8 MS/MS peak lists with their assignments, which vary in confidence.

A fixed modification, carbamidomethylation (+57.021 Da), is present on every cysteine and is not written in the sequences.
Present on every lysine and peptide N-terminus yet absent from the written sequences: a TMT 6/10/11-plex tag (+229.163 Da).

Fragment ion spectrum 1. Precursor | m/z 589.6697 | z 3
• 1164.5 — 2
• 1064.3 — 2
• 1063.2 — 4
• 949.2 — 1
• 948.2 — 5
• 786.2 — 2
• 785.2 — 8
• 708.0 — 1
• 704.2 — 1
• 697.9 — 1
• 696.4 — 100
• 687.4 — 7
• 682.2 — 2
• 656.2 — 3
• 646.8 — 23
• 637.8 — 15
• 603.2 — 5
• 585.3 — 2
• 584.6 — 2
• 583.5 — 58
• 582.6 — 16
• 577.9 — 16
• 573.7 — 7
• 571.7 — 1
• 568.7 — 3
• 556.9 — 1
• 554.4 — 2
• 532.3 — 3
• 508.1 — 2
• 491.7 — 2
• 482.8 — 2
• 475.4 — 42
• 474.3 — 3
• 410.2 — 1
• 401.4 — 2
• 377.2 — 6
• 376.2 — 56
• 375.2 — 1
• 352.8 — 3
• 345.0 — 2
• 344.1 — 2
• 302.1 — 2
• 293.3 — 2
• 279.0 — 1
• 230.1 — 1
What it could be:
* EIIAEYDTQVK [0.99]
Molecular formula: C74[13C]8H133N15[15N]2O25 | Matched intensity: 85% | Source protein: SLIT-ROBO Rho GTPase-activating protein 2 (Srgap2, Q91Z67) | Residues: 12-22 | Species: Mus musculus | Neutral mass: 1765.987 Da | Order taken from the database: E1-A4
Ion assignments: 352.8 = y4++, 376.2 = y1+, 377.2 = y1+ M+1, 475.4 = y2+, 491.7 = y6++, 532.3 = b7++, 573.7 = b8-H2O++, 582.6 = b8++ or y8-H2O++, 583.5 = p-H2O+++, 603.2 = y3+, 637.8 = b9-H2O++, 646.8 = b9++, 656.2 = b4+, 696.4 = b10++, 785.2 = b5+, 786.2 = b5+ M+1, 948.2 = b6+, 949.2 = b6+ M+1, 1063.2 = b7+, 1064.3 = b7+ M+1

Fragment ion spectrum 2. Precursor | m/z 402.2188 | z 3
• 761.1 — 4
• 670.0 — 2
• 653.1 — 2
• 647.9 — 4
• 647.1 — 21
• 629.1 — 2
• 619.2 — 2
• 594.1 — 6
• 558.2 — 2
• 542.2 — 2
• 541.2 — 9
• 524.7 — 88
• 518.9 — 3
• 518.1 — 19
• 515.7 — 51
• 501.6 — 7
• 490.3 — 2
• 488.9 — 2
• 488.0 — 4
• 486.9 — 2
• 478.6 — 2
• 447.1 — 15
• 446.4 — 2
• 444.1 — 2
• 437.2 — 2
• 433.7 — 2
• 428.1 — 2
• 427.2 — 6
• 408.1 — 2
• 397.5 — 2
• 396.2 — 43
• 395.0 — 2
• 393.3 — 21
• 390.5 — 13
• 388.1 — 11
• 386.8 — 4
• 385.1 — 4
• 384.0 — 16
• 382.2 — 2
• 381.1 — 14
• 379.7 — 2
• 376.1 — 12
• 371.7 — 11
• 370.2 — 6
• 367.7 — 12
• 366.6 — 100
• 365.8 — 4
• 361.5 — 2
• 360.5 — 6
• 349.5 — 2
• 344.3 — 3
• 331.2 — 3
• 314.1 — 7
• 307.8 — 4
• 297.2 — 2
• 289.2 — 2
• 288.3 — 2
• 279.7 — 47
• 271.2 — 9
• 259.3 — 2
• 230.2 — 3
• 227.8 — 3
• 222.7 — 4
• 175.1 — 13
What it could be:
* CGAENIRR [0.99]
Molecular formula: C45[13C]4H86N17[15N]O15S | Matched intensity: 40% | Source protein: Ferrochelatase, mitochondrial (Fech, P22315) | Residues: 359-366 | Species: Mus musculus | Neutral mass: 1203.635 Da | Order taken from the database: C1-G2
Ion assignments: 175.1 = y1+, 279.7 = y4++, 314.1 = y2-NH3+, 331.2 = y2+, 344.3 = y5++, 379.7 = y6++, 381.1 = b5++, 396.2 = p-H2O+++, 427.2 = y3-NH3+, 428.1 = y3-NH3+ M+1, 447.1 = b2+, 515.7 = b7++, 518.1 = b3+, 518.9 = b3+ M+1, 541.2 = y4-NH3+, 542.2 = y4-NH3+ M+1, 558.2 = y4+, 647.1 = b4+, 647.9 = b4+ M+1

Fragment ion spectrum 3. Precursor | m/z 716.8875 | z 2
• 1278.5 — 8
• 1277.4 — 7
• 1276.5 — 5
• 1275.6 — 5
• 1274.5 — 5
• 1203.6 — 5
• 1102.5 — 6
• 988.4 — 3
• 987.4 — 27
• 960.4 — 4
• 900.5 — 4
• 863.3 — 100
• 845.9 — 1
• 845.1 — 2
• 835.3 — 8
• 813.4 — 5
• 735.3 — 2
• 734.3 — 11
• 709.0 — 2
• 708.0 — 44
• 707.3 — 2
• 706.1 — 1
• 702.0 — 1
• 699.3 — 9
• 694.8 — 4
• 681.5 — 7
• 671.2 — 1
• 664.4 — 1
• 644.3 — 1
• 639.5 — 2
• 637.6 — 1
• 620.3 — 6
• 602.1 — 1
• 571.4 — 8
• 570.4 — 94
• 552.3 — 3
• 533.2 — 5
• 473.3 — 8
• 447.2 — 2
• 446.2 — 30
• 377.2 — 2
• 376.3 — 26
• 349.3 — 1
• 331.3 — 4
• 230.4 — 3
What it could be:
* TDSSNEPPK [0.99]
Molecular formula: C55[13C]8H103N13[15N]2O22 | Matched intensity: 87% | Source protein: Kinesin-like protein KIF3A (Kif3a, P28741) | Residues: 51-59 | Species: Mus musculus | Neutral mass: 1431.760 Da | Order taken from the database: none
Ion assignments: 331.3 = b1+, 376.3 = y1+, 377.2 = y1+ M+1, 446.2 = b2+, 447.2 = b2+ M+1, 473.3 = y2+, 533.2 = b3+, 552.3 = y3-H2O+, 570.4 = y3+, 571.4 = y3+ M+1, 620.3 = b4+, 681.5 = y4-H2O+, 699.3 = y4+, 708.0 = p-H2O++, 734.3 = b5+, 735.3 = b5+ M+1, 813.4 = y5+, 835.3 = a6+, 863.3 = b6+, 900.5 = y6+, 960.4 = b7+, 987.4 = y7+, 988.4 = y7+ M+1, 1102.5 = y8+

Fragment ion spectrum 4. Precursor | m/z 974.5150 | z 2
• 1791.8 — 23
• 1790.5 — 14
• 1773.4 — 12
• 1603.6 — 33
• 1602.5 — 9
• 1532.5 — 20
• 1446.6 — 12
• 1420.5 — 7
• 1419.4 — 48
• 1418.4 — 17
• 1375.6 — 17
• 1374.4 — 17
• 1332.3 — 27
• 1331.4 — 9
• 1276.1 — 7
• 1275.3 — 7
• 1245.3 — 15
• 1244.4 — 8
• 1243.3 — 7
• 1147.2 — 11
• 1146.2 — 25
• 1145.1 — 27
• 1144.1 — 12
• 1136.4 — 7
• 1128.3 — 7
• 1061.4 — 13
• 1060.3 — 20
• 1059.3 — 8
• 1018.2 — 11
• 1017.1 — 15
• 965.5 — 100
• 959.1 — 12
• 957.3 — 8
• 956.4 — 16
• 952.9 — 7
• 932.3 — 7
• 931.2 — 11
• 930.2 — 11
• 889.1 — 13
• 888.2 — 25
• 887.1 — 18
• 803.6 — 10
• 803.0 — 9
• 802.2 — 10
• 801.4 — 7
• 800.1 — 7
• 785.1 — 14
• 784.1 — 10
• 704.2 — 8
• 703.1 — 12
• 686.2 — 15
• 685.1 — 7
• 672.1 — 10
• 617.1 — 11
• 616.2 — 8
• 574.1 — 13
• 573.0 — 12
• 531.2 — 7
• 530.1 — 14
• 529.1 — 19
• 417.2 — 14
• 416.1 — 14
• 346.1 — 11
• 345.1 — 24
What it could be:
* DSAALLAPLFSEEEAR [0.60]
* none of these [0.40]
Neutral mass: 1947.015 Da
Ion assignments: 345.1 = b1+, 574.1 = b4+, 616.2 = y5-NH3+, 703.1 = y6-NH3+, 802.2 = y15++, 965.5 = p-H2O++, 1059.3 = y9-H2O+, 1060.3 = y9-NH3+, 1061.4 = y9-NH3+ M+1, 1244.4 = y11-NH3+, 1374.4 = y12+, 1603.6 = y15+

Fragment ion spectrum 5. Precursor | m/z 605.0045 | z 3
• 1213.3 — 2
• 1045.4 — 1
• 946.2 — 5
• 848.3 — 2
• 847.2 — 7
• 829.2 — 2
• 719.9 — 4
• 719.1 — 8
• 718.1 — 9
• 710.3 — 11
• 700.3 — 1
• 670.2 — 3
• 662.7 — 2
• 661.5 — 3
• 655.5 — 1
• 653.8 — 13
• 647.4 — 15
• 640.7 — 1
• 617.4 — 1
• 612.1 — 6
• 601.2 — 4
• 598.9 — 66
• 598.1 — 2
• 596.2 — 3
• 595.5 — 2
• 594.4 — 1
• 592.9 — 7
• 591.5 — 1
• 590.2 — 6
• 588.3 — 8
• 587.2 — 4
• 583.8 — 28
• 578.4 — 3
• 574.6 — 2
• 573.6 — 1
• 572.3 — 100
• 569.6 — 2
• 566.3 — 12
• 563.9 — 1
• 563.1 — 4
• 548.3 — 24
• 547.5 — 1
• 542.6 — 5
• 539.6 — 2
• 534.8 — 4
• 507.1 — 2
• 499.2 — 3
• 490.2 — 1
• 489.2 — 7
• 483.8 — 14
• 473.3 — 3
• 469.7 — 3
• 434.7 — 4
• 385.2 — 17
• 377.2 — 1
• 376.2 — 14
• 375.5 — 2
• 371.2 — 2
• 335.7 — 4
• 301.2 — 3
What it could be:
* RSQS[Phospho]VVEAGTLK [0.95]
Molecular formula: C69[13C]8H136N19[15N]2O26P | Matched intensity: 80% | Source protein: Clavesin-1 (Clvs1, Q9D4C9) | Residues: 326-337 | Species: Mus musculus | Neutral mass: 1811.992 Da | Order taken from the database: R1-S2, S4-V5
Ion assignments: 301.2 = b3++, 335.7 = b4-H3PO4++, 376.2 = y1+, 377.2 = y1+ M+1, 385.2 = b5-H3PO4++, 434.7 = b6-H3PO4++, 473.3 = b2+, 483.8 = b6++, 489.2 = y2+, 490.2 = y2+ M+1, 499.2 = b7-H3PO4++, 534.8 = b8-H3PO4++, 548.3 = b7++, 563.1 = b9-H3PO4++, 572.3 = p-H3PO4+++, 583.8 = b8++, 590.2 = y3+, 598.9 = p-H2O+++, 601.2 = b3+, 612.1 = b9++, 647.4 = y4+, 653.8 = b10-H2O++, 710.3 = b11-H2O++, 718.1 = y5+, 847.2 = y6+, 848.3 = y6+ M+1, 946.2 = y7+

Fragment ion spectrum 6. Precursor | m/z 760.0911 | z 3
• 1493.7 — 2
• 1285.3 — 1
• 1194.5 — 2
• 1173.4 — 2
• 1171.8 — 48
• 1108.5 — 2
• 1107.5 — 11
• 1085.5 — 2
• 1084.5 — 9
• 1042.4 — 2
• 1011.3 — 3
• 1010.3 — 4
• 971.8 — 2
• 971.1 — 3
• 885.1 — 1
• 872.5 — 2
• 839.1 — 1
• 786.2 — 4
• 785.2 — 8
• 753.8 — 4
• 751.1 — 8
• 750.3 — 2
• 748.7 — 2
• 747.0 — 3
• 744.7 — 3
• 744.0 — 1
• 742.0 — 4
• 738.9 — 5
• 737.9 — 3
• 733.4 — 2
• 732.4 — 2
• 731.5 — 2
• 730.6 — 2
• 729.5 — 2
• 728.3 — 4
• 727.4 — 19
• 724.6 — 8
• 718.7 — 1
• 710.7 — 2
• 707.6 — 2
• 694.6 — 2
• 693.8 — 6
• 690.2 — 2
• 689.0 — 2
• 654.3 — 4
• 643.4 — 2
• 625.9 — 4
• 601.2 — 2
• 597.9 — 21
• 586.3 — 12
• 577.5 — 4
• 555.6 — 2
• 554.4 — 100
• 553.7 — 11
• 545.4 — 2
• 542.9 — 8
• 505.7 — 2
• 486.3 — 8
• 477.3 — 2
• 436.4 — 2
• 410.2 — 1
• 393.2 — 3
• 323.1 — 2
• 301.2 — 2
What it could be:
* EQQAWVISPPQPSPQK [0.90]
Molecular formula: C98[13C]8H166N24[15N]2O29 | Matched intensity: 64% | Source protein: Calmodulin-regulated spectrin-associated protein 2 (Camsap2, Q8C1B1) | Residues: 898-913 | Species: Mus musculus | Neutral mass: 2277.251 Da | Order taken from the database: E1-W5, P10-Q11, P12-S13, P14-K16
Ion assignments: 393.2 = y5++, 486.3 = b6++ or y2-H2O+, 505.7 = y7++, 554.4 = y8++, 586.3 = b8++, 597.9 = y9++, 601.2 = y3+, 625.9 = b9-H2O++, 654.3 = y10++, 785.2 = y5+, 786.2 = y5+ M+1, 872.5 = b5+, 1010.3 = y7+, 1011.3 = y7+ M+1, 1084.5 = b7+, 1085.5 = b7+ M+1, 1107.5 = y8+, 1108.5 = y8+ M+1, 1171.8 = b8+, 1194.5 = y9+, 1493.7 = b11+

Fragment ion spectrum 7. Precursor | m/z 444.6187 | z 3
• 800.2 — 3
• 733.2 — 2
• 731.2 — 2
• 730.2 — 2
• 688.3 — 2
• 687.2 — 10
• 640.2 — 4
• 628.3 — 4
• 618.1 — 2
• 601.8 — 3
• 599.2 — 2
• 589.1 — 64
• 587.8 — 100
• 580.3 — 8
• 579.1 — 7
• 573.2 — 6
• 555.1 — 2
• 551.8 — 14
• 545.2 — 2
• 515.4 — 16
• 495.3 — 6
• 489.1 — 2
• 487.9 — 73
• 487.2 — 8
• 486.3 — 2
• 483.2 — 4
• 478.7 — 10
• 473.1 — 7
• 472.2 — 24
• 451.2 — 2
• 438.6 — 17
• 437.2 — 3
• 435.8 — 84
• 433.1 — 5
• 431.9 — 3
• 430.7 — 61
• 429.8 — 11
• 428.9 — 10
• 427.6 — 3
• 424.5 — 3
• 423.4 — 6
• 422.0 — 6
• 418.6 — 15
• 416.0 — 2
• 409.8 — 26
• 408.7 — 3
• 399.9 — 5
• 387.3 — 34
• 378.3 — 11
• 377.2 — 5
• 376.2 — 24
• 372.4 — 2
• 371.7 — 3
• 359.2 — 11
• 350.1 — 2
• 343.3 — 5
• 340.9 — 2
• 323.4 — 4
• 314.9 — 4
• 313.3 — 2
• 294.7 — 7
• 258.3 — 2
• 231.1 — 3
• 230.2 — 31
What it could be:
* LETNLRK [0.80]
* none of these [0.20]
Neutral mass: 1330.834 Da
Ion assignments: 343.3 = b1+, 359.2 = y1-NH3+, 376.2 = y1+, 377.2 = y1+ M+1, 430.7 = y5++, 438.6 = p-H2O+++, 472.2 = b2+, 473.1 = b2+ M+1, 478.7 = b6++, 495.3 = y6++, 573.2 = b3+, 687.2 = b4+, 688.3 = b4+ M+1

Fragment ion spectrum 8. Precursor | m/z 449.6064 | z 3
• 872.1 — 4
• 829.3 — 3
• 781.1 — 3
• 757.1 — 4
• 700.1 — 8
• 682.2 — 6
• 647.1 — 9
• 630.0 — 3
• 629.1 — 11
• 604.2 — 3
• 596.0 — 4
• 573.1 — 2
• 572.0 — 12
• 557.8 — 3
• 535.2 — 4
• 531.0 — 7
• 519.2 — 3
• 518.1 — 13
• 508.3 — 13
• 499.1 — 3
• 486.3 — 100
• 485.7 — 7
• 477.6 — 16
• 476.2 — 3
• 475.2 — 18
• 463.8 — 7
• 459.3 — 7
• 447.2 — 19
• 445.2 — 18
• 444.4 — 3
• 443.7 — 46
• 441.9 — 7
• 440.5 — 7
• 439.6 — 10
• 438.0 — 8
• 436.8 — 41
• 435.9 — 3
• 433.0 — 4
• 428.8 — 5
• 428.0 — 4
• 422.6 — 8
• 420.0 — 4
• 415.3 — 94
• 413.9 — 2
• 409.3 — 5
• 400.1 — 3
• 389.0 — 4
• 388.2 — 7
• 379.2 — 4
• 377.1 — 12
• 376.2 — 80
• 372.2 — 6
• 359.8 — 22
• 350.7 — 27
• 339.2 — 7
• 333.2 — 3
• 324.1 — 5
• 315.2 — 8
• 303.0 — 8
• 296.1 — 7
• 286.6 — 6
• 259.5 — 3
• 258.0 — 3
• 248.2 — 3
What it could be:
* TQIQEAAK [0.90]
* DNIQGITK [0.05]
Molecular formula: C53[13C]8H105N13[15N]2O18 | Matched intensity: 60% | Source protein: Testican-2 (Spock2, Q9ER58) | Residues: 319-326 | Species: Mus musculus | Neutral mass: 1345.797 Da | Order taken from the database: T1-Q2
Ion assignments for the first candidate: 303.0 = a1+, 324.1 = y4++, 350.7 = b4++, 376.2 = y1+, 377.1 = y1+ M+1, 388.2 = y5++, 415.3 = b5++, 443.7 = p-H2O+++, 445.2 = y6++, 447.2 = y2+, 486.3 = b7++, 518.1 = y3+, 519.2 = y3+ M+1, 572.0 = b3+, 573.1 = b3+ M+1, 647.1 = y4+, 700.1 = b4+, 829.3 = b5+

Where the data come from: The biological material was derived from Mus musculus. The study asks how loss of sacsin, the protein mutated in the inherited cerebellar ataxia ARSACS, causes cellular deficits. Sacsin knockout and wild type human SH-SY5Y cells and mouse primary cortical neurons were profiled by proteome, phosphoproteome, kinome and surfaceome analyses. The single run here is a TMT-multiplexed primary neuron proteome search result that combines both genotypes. Cleavage enzyme: trypsin. Fragmentation was done with CID. Low-resolution MS/MS; allow 0.5 m/z on fragment masses.